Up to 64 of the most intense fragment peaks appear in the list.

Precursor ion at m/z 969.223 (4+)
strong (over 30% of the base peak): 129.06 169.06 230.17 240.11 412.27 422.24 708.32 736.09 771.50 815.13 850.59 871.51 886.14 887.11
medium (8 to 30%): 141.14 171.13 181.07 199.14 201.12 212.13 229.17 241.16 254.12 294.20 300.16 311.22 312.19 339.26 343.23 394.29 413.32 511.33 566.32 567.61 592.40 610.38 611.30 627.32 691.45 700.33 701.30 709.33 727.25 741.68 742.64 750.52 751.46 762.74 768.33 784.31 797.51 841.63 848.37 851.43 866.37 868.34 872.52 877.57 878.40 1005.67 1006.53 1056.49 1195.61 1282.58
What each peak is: nothing assigned
Peptide matches: unassigned
Measured neutral mass: 3872.863 Da

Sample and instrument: Taxon: Mus musculus. Note that the instrument was Orbitrap Fusion Lumos. Fragments were measured at unit resolution, so match them within 0.5 m/z.